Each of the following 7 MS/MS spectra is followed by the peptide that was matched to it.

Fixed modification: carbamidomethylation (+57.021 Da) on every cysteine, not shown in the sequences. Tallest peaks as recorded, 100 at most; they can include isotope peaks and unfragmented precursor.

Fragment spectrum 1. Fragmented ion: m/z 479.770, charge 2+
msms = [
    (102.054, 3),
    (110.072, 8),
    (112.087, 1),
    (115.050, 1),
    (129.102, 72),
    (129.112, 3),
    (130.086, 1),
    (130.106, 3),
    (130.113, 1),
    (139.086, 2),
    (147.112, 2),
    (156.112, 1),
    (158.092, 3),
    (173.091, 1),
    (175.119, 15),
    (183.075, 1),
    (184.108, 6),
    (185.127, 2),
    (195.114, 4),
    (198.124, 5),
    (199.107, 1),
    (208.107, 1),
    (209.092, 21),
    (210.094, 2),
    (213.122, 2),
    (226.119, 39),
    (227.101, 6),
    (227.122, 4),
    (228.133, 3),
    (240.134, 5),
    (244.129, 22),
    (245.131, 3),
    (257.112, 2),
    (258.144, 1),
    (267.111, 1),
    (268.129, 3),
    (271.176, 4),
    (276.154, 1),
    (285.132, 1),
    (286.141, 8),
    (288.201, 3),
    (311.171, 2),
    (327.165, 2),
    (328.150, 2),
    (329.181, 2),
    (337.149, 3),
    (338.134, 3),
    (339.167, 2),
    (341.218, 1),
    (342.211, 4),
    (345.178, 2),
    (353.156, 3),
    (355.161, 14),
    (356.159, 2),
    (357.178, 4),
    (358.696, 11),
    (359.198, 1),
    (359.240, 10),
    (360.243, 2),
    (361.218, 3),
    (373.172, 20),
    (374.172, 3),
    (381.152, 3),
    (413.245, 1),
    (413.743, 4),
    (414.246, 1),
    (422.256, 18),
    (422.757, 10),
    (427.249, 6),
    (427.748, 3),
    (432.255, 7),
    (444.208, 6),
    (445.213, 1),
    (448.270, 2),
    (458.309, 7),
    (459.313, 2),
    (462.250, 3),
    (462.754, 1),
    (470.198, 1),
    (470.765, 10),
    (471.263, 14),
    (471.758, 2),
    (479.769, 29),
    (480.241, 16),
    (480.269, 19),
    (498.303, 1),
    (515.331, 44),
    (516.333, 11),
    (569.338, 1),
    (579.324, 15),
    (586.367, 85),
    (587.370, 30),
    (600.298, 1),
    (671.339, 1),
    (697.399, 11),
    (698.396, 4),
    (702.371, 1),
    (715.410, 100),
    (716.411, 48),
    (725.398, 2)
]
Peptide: DKEAGVALR, probability 99%
Chemical formula: C40H71N13O14; Share of listed intensity explained: 71%; Species: Burkholderia thailandensis
Fragment matches:
102.054 → imm E
112.087 → imm R-NH3
129.112 → imm R
158.092 → y1-NH3
175.119 → y1
185.127 → internal-AL
226.119 → b2-H2O
227.101 → b2-NH3
227.122 → b2-H2O 13C
228.133 → internal-AGV
240.134 → internal-KE-H2O
244.129 → b2
245.131 → b2 13C
258.144 → internal-KE
271.176 → y2-NH3
288.201 → y2
311.171 → internal-KEA-H2O
327.165 → b7-H2O++
329.181 → internal-KEA
341.218 → internal-GVAL
342.211 → y3-NH3
345.178 → a3
355.161 → b3-H2O
357.178 → internal-EAGV
359.240 → y3
360.243 → y3 13C
373.172 → b3
374.172 → b3 13C
413.743 → y8-NH3++
414.246 → y8-NH3++ 13C
422.256 → y8++
422.757 → y8++ 13C
444.208 → b4
445.213 → b4 13C
458.309 → y4
459.313 → y4 13C
470.765 → prec-H2O++
479.769 → prec++
480.269 → prec++ 13C
498.303 → y5-NH3
515.331 → y5
516.333 → y5 13C
569.338 → y6-NH3
586.367 → y6
587.370 → y6 13C
600.298 → b6
671.339 → b7
697.399 → y7-H2O
698.396 → y7-H2O 13C
715.410 → y7
716.411 → y7 13C

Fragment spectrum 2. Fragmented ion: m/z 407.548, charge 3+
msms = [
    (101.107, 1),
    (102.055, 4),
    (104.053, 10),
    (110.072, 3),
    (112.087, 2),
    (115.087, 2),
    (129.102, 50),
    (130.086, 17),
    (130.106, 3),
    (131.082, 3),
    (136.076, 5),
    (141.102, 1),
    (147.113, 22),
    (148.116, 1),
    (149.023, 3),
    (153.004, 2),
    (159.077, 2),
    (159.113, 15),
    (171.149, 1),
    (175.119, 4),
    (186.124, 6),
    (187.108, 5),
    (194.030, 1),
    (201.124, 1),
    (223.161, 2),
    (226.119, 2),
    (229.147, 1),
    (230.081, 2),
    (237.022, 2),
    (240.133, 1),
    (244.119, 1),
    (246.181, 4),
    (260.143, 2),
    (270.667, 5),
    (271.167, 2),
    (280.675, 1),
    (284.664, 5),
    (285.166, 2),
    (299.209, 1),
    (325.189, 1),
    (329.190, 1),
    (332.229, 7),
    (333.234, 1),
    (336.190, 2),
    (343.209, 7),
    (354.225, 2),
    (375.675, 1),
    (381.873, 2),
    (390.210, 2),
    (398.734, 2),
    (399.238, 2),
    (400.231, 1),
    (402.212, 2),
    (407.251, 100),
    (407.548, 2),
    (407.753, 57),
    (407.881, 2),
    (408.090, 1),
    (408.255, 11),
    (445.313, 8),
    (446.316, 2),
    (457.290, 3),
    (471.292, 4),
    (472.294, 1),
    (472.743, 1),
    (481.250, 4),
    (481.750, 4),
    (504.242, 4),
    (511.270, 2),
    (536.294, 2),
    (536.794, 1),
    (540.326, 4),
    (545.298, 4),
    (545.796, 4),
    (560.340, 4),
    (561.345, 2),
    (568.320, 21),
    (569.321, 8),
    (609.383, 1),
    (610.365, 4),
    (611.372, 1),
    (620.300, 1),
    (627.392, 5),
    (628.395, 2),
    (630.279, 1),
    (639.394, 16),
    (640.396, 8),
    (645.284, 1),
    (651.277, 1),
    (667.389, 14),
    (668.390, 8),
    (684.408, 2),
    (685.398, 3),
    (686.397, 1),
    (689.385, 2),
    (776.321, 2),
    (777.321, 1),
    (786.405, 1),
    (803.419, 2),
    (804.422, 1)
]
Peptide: MKGTNEDLGKK, probability 99%
Chemical formula: C50H89N15O18S; Share of listed intensity explained: 31%; Species: Burkholderia thailandensis
Fragment matches:
101.107 → imm K
102.055 → imm E
104.053 → imm M
129.102 → y1-H2O
130.086 → y1-NH3
130.106 → y1-H2O 13C
147.113 → y1
148.116 → y1 13C
223.161 → y4++
260.143 → b2
280.675 → y5++
299.209 → internal-LGK
332.229 → y3
333.234 → y3 13C
336.190 → y6-H2O++
402.212 → y7++
407.548 → prec+++
407.881 → prec+++ 13C
445.313 → y4
446.316 → y4 13C
472.743 → y9-NH3++
481.250 → y9++
481.750 → y9++ 13C
536.294 → y10-H2O++
536.794 → y10-H2O++ 13C
545.298 → y10++
545.796 → y10++ 13C
560.340 → y5
561.345 → y5 13C
689.385 → y6
776.321 → b7
777.321 → b7 13C
786.405 → y7-NH3
803.419 → y7
804.422 → y7 13C

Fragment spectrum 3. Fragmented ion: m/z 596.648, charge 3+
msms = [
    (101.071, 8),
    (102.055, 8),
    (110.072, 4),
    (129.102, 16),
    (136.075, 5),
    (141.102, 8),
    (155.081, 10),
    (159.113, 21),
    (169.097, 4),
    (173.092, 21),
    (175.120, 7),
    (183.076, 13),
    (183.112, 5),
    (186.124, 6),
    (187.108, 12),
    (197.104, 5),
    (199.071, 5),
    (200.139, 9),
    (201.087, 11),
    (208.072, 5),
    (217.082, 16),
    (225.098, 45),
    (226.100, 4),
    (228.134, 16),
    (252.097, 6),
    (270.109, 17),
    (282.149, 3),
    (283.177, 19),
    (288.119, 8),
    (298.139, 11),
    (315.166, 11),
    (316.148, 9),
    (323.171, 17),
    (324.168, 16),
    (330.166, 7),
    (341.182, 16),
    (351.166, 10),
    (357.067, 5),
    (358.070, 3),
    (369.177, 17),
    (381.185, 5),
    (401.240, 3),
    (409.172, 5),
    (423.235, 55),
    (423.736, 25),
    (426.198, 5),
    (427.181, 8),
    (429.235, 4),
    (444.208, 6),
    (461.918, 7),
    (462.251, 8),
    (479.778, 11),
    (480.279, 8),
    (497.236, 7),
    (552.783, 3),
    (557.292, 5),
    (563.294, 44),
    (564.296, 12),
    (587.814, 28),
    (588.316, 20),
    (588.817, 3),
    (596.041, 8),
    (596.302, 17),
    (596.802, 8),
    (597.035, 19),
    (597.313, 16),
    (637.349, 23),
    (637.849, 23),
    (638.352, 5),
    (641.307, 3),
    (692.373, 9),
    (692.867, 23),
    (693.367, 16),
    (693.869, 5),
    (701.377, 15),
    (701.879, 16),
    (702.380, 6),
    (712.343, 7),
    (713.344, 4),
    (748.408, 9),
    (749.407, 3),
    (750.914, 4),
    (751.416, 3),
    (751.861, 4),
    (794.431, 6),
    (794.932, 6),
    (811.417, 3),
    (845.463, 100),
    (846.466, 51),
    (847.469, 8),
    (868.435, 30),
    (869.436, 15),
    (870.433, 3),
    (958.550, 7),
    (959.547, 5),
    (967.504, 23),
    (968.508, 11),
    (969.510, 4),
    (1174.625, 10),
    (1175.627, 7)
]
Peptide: EASVQVSEIPGKPGAYR, probability 99%
Chemical formula: C78H126N22O26; Share of listed intensity explained: 69%; Species: Burkholderia thailandensis
Fragment matches:
101.071 → imm Q
102.055 → a1
136.075 → imm Y
155.081 → internal-PG
159.113 → internal-SV-CO
169.097 → internal-SV-H2O
173.092 → a2
175.120 → y1
183.076 → b2-H2O
186.124 → internal-GK
187.108 → internal-SV
199.071 → internal-SE-H2O
200.139 → internal-VQ-CO
201.087 → b2
217.082 → internal-SE
228.134 → internal-VQ
270.109 → b3-H2O
282.149 → y5++
283.177 → internal-PGK
288.119 → b3
298.139 → internal-VSE-H2O
315.166 → internal-SVQ
316.148 → internal-VSE
330.166 → internal-SEI
369.177 → b4-H2O
423.235 → y8++
423.736 → y8++ 13C
429.235 → internal-VSEI
444.208 → internal-QVSE
479.778 → y9++
480.279 → y9++ 13C
497.236 → b5-H2O
563.294 → y5
564.296 → y5 13C
587.814 → y11++
588.316 → y11++ 13C
588.817 → y11++ 13C2
637.349 → y12++
637.849 → y12++ 13C
638.352 → y12++ 13C2
692.373 → y13-H2O++
692.867 → y13-NH3++
693.367 → y13-NH3++ 13C
693.869 → y13-NH3++ 13C2
701.377 → y13++
701.879 → y13++ 13C
702.380 → y13++ 13C2
748.408 → y7
749.407 → y7 13C
750.914 → y14++
751.416 → y14++ 13C
794.431 → y15++
794.932 → y15++ 13C
845.463 → y8
846.466 → y8 13C
847.469 → y8 13C2
958.550 → y9
959.547 → y9 13C
1174.625 → y11
1175.627 → y11 13C

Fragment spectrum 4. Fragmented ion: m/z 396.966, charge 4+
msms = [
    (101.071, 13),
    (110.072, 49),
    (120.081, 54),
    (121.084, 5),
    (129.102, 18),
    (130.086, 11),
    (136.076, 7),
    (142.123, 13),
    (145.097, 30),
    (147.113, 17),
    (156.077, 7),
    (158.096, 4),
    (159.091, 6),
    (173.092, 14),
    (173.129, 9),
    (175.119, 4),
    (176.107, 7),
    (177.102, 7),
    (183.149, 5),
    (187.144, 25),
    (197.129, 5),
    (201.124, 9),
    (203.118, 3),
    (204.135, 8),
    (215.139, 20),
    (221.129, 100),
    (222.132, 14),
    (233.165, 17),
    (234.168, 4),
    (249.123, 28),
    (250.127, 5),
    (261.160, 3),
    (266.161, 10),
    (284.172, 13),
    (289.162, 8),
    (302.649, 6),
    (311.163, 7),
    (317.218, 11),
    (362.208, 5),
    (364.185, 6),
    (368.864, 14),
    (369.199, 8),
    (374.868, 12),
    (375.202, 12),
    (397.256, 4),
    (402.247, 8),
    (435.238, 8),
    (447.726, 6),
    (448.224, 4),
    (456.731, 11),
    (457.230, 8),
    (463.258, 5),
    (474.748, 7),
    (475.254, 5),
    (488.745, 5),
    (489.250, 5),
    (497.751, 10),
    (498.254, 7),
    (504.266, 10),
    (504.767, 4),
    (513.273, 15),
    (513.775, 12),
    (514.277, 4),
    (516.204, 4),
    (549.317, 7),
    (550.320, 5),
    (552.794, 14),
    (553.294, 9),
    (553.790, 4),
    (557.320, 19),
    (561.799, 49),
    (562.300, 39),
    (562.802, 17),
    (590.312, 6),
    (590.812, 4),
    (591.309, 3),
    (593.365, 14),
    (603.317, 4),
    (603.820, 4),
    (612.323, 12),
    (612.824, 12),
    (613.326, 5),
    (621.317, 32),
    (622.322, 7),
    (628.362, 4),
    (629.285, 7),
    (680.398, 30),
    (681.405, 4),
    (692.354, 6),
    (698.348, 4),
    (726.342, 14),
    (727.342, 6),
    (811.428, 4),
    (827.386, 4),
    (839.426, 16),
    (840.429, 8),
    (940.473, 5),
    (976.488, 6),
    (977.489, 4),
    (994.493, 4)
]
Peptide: TFITPLDRDEIHK, probability 99%
Chemical formula: C71H113N19O22; Share of listed intensity explained: 60%; Species: Burkholderia thailandensis
Fragment matches:
110.072 → imm H
120.081 → imm F
121.084 → imm F 13C
129.102 → y1-H2O
130.086 → y1-NH3
147.113 → y1
176.107 → y4+++
187.144 → internal-IT-CO
197.129 → internal-IT-H2O
215.139 → internal-IT
221.129 → a2
222.132 → a2 13C
233.165 → internal-FI-CO
234.168 → internal-FI-CO 13C
249.123 → b2
250.127 → b2 13C
261.160 → internal-FI
266.161 → y2-H2O
284.172 → y2
362.208 → b3
374.868 → y9+++
375.202 → y9+++ 13C
447.726 → y7-H2O++
448.224 → y7-H2O++ 13C
456.731 → y7++
457.230 → y7++ 13C
463.258 → b4
504.266 → y8-H2O++
504.767 → y8-H2O++ 13C
513.273 → y8++
513.775 → y8++ 13C
514.277 → y8++ 13C2
516.204 → internal-DRDE
552.794 → y9-H2O++
553.294 → y9-H2O++ 13C
561.799 → y9++
562.300 → y9++ 13C
562.802 → y9++ 13C2
603.317 → y10-H2O++
603.820 → y10-H2O++ 13C
612.323 → y10++
612.824 → y10++ 13C
613.326 → y10++ 13C2
726.342 → internal-PLDRDE
727.342 → internal-PLDRDE 13C

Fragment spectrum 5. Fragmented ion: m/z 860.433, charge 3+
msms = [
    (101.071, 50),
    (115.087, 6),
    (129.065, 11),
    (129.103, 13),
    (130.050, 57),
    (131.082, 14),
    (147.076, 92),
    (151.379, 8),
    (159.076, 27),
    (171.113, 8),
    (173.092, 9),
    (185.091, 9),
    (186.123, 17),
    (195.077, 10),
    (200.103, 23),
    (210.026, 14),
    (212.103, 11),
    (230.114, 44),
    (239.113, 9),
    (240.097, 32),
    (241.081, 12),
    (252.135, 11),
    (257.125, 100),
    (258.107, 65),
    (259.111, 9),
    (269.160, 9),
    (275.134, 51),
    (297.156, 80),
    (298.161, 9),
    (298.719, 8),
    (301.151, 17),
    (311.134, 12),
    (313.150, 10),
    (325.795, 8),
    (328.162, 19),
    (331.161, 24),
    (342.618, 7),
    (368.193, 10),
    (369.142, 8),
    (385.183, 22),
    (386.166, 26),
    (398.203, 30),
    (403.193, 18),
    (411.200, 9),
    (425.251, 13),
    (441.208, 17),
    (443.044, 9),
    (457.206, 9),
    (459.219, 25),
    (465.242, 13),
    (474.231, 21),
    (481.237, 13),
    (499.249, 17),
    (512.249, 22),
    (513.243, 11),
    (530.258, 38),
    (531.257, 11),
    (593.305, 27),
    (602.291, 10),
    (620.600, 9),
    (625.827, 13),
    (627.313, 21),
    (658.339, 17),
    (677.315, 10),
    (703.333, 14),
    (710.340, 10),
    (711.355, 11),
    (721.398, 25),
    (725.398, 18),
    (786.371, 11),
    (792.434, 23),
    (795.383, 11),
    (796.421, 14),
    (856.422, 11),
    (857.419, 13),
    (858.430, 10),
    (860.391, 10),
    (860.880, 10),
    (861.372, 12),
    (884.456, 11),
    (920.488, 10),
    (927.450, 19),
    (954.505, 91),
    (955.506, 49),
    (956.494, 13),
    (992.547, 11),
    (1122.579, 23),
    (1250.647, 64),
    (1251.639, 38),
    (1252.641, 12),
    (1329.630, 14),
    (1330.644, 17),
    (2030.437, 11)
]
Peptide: SAATQAKPQAPAQPTAQTQTQAQQQ, probability 99%
Chemical formula: C106H175N35O40; Share of listed intensity explained: 70%; Species: Burkholderia thailandensis
Fragment matches:
101.071 → imm Q
129.065 → y1-H2O
130.050 → y1-NH3
131.082 → a2
147.076 → y1
159.076 → b2
173.092 → internal-AT
200.103 → internal-QA
212.103 → b3-H2O
230.114 → b3
257.125 → y2-H2O
258.107 → y2-NH3
259.111 → y2-NH3 13C
275.134 → y2
297.156 → internal-PQA
298.161 → internal-PQA 13C
301.151 → internal-ATQ
313.150 → b4-H2O
328.162 → internal-QAQ
331.161 → b4
368.193 → internal-QAPA
385.183 → y3-H2O
386.166 → y3-NH3
398.203 → internal-AQPT
403.193 → y3
425.251 → internal-QAKP
441.208 → b5-H2O
457.206 → y4-NH3
459.219 → b5
465.242 → internal-PQAPA
474.231 → y4
499.249 → internal-PTAQT
512.249 → b6-H2O
530.258 → b6
531.257 → b6 13C
593.305 → internal-PQAPAQ
602.291 → y5
625.827 → b13++
627.313 → internal-PTAQTQ
703.333 → y6
954.505 → b10
955.506 → b10 13C
1122.579 → b12
1250.647 → b13
1329.630 → y12
1330.644 → y12 13C

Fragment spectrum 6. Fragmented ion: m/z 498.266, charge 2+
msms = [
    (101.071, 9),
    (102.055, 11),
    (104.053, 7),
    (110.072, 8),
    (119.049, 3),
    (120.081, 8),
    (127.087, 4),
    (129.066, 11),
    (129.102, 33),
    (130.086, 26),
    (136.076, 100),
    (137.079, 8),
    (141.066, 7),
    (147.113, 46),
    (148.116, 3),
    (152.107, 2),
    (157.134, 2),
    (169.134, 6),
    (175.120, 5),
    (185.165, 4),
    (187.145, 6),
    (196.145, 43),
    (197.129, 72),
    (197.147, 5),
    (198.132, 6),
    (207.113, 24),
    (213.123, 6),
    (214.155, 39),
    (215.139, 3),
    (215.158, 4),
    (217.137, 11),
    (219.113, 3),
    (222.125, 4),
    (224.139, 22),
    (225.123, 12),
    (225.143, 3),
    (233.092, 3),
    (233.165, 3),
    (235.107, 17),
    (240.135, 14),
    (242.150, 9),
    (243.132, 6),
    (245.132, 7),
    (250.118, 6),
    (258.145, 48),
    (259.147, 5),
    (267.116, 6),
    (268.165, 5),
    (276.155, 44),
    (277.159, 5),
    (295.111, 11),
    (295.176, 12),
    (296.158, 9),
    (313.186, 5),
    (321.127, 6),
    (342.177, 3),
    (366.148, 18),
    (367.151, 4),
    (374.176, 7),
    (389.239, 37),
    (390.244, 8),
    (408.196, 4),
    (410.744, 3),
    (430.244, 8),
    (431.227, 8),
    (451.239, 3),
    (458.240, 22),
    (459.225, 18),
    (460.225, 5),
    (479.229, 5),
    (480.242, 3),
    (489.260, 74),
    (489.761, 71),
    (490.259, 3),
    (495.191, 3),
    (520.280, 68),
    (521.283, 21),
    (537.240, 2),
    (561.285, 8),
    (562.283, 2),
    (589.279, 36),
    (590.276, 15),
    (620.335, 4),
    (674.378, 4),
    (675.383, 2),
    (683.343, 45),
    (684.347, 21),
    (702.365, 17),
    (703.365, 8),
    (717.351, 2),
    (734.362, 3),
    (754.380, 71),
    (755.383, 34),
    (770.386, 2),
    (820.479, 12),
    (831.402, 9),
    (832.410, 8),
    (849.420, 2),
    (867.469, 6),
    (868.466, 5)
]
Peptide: QLAYMIEK, probability 99%
Chemical formula: C45H74N10O13S; Share of listed intensity explained: 78%; Species: Burkholderia thailandensis
Fragment matches:
101.071 → a1
102.055 → imm E
104.053 → imm M
129.102 → y1-H2O
130.086 → y1-NH3
136.076 → imm Y
137.079 → imm Y 13C
147.113 → y1
148.116 → y1 13C
207.113 → internal-AY-CO
214.155 → a2
215.139 → internal-IE-CO
215.158 → a2 13C
217.137 → internal-MI-CO
224.139 → b2-H2O
225.123 → b2-NH3
225.143 → b2-H2O 13C
235.107 → internal-AY
242.150 → b2
243.132 → internal-IE
245.132 → internal-MI
258.145 → y2-H2O
259.147 → y2-H2O 13C
267.116 → internal-YM-CO
276.155 → y2
277.159 → y2 13C
295.111 → internal-YM
295.176 → b3-H2O
296.158 → b3-NH3
313.186 → b3
342.177 → y5++
366.148 → internal-AYM
367.151 → internal-AYM 13C
374.176 → internal-MIE
389.239 → y3
390.244 → y3 13C
408.196 → internal-YMI
458.240 → b4-H2O
459.225 → b4-NH3
460.225 → b4-NH3 13C
479.229 → internal-LAYM
489.260 → prec-H2O++
489.761 → prec-H2O++ 13C
490.259 → prec-H2O++ 13C2
520.280 → y4
521.283 → y4 13C
537.240 → internal-YMIE
589.279 → b5-H2O
683.343 → y5
684.347 → y5 13C
702.365 → b6-H2O
703.365 → b6-H2O 13C
754.380 → y6
755.383 → y6 13C
831.402 → b7-H2O
832.410 → b7-H2O 13C
849.420 → b7
867.469 → y7
868.466 → y7 13C

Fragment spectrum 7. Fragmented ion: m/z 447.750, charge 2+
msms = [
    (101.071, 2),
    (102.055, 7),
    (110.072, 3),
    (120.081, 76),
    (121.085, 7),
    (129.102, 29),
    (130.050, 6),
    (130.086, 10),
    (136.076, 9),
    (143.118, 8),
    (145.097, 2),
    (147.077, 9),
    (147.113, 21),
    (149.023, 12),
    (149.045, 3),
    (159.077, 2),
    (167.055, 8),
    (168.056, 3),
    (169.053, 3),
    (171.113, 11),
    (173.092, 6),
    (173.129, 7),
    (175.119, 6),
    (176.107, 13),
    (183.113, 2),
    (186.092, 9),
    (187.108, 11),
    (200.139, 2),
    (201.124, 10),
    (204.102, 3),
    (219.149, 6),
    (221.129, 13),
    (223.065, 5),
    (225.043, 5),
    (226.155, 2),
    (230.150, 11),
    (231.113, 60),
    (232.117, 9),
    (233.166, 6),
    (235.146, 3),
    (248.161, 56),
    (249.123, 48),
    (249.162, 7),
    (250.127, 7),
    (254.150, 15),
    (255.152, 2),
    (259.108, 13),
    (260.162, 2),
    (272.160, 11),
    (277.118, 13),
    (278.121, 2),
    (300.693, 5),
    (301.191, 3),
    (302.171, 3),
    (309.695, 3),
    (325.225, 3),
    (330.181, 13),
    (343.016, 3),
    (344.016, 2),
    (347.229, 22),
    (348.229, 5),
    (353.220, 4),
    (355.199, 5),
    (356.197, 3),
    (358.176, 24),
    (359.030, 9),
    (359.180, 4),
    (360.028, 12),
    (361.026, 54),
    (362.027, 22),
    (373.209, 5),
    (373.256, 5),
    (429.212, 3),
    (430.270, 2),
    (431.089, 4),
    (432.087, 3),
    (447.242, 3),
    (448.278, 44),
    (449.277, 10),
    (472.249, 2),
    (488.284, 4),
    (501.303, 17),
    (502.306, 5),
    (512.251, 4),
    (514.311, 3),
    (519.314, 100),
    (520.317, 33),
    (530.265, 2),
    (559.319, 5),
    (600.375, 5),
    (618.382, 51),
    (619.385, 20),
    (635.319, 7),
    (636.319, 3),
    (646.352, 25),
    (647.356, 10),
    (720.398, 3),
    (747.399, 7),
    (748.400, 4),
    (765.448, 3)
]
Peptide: EFVATVTK, probability 99%
Chemical formula: C41H67N9O13; Share of listed intensity explained: 59%; Species: Burkholderia thailandensis
Fragment matches:
102.055 → a1
120.081 → imm F
121.085 → imm F 13C
129.102 → y1-H2O
130.086 → y1-NH3
143.118 → internal-VA-CO
145.097 → internal-AT-CO
147.113 → y1
171.113 → internal-VA
173.092 → internal-AT
173.129 → internal-TV-CO
183.113 → internal-TV-H2O
201.124 → internal-TV
230.150 → y2-H2O
248.161 → y2
249.123 → a2
249.162 → y2 13C
250.127 → a2 13C
254.150 → internal-VAT-H2O
255.152 → internal-VAT-H2O 13C
259.108 → b2-H2O
260.162 → y5++
272.160 → internal-VAT
277.118 → b2
278.121 → b2 13C
300.693 → y6-H2O++
302.171 → internal-TVT
309.695 → y6++
347.229 → y3
348.229 → y3 13C
358.176 → b3-H2O
359.180 → b3-H2O 13C
373.209 → internal-ATVT
429.212 → b4-H2O
430.270 → y4-H2O
501.303 → y5-H2O
502.306 → y5-H2O 13C
519.314 → y5
520.317 → y5 13C
530.265 → b5-H2O
600.375 → y6-H2O
618.382 → y6
619.385 → y6 13C
765.448 → y7

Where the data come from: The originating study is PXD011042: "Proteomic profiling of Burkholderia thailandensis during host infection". The study covers Homo sapiens and Burkholderia thailandensis. Enzymatic digestion was performed using trypsin. Recorded on Q Exactive.